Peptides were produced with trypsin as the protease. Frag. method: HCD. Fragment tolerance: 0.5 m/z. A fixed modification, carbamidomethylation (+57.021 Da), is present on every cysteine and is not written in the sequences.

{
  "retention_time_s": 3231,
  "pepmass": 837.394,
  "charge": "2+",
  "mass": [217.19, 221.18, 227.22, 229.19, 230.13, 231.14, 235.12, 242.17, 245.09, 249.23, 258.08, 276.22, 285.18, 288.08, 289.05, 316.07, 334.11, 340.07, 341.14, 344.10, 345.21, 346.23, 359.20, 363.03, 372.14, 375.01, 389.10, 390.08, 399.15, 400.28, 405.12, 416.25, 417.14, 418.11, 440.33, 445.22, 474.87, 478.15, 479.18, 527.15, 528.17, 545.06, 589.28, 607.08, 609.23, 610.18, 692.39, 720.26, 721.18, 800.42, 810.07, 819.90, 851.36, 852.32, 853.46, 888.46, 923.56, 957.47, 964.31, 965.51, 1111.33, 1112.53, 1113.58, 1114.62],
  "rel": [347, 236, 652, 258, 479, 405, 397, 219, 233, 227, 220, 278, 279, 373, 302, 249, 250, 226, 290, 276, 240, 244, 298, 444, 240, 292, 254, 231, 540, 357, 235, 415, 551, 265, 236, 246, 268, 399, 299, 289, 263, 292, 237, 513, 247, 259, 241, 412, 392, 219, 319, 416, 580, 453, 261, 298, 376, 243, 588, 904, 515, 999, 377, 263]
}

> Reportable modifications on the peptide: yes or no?
No modification to report.

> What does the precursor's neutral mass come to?
1672.773 Da; that is (m/z − 1.00728) times 2.

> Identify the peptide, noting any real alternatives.
1) EGFTQFLMLEDSEK: 0.99

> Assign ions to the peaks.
{"276.22": "y2", "363.03": "y3", "478.15": "y4", "607.08": "y5", "720.26": "y6", "851.36": "y7", "964.31": "y8", "1111.33": "y9", "334.11": "b3", "258.08": "y2-H2O", "316.07": "b3-H2O", "545.06": "b5-H2O"}

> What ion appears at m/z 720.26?
mz=720.26; ion=y6; description=the last 6 residues (LEDSEK), charge 1+

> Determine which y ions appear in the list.
y2, y3, y4, y5, y6, y7, y8 and y9.